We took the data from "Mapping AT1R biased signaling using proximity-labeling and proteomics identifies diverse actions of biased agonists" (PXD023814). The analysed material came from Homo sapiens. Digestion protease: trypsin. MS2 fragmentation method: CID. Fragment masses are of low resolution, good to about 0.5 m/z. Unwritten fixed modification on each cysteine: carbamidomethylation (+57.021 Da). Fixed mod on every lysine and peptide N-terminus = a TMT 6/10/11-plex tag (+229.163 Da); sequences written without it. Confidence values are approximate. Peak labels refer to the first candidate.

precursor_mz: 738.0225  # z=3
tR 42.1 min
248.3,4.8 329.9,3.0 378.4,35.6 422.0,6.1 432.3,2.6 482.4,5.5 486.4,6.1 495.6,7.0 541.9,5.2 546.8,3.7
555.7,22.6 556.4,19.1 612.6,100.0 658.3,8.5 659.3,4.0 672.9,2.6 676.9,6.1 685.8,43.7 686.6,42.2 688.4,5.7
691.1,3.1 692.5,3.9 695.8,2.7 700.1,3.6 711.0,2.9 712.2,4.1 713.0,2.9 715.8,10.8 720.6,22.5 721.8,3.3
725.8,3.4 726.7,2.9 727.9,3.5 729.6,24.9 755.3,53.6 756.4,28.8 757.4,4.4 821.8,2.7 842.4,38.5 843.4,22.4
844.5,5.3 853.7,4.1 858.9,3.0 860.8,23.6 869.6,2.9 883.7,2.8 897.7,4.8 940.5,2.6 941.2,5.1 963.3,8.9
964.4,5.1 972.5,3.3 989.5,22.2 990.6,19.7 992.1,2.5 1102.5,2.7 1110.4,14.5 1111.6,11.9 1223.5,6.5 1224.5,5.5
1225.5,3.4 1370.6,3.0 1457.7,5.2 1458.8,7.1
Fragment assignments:
- b8^2+, 612.6
- y7, 755.3
- b9^2+, 685.8
- y8, 842.4
- y7^2+, 378.4
- y7 isotope, 756.4
- b10^2+, 729.6
- b7^2+, 555.7
- y8 isotope, 843.4
- y9, 989.5
- b7, 1110.4
- b6, 963.3
- y6, 658.3
- b8, 1223.5
- b9-18^2+, 676.9
- b4, 688.4
- b8 isotope, 1224.5
- b10, 1457.7
- b6 isotope, 964.4
- y6 isotope, 659.3
- y9-17, 972.5
- b9, 1370.6
- y10, 1102.5
- b14^2+, 940.5
- y4, 432.3
Possible sequences:
- NTENCDFLFSPPEVTGR: very high
PTMs: only the fixed ones
Chemical formula: C93[13C]4H147N24[15N]O32S
Calculated mass: 2211.0469 Da
Precursor mass error: -0.6 ppm
Backbone bonds with an ion: 9 of 16
Protein match: Transforming acidic coiled-coil-containing protein 3 (TACC3, Q9Y6A5)
Protein positions: 16-32
Taxon: Homo sapiens
Stretches of unproven order: N1-N4, C5-D6, P12-E13, T15-R17